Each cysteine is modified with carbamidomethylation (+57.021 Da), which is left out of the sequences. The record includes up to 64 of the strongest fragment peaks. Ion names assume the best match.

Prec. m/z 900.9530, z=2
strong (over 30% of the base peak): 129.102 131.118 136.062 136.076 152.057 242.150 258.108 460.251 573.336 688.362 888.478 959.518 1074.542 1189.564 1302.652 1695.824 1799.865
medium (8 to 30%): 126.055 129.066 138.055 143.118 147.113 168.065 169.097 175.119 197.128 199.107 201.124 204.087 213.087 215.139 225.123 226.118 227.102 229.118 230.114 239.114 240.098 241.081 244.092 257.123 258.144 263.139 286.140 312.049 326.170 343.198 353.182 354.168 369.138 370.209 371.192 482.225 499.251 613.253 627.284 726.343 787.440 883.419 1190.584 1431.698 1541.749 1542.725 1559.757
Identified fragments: 147.113 [y1 +K]; 460.251 [y4 +GQQ]; 573.336 [y5 +L]; 688.362 [y6 +D]; 888.478 [y8 +TV]; 959.518 [y9 +A]; 1074.542 [y10 +D]; 1189.564 [y11 +D]; 1302.652 [y12 +L]; 1431.698 [y13 +E]; 1559.757 [y14 +Q]; 242.150 [b2 +LQ]; 370.209 [b3 +Q]; 499.251 [b4 +E]; 129.102 [y1-H2O]; 258.144 [y2-NH3]; 1541.749 [y14-H2O]; 1542.725 [y14-NH3]; 225.123 [b2-NH3]; 353.182 [b3-NH3]; 482.225 [b4-NH3]; 201.124 [int(TV)]; 229.118 [int(LD)]; 230.114 [int(QE-CO)]; 240.098 [int(QE-H2O)]; 257.123 [int(QQ)]; 258.108 [int(QE)]; 286.140 [int(DLG)]; 371.192 [int(QEL)]
Matches:
1. LQQELDDATVDLGQQK, probability 99%
Theoretical neutral mass: 1799.8901 Da
Matched intensity: 54%
Backbone bonds with an ion: 11 of 15
Protein's organism: Mus musculus
Order not fixed by the main ion series: L1-Q2, T9-V10, G13-Q15

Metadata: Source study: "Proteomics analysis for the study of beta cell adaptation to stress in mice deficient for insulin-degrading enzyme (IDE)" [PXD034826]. The sample is from Mus musculus. Recorded for this sample: strain: NOD; material: pancreatic islets. Peptides were generated by digestion with trypsin. Data acquired on timsTOF. Fragments with a clear isotope pattern were recalculated as singly charged ions.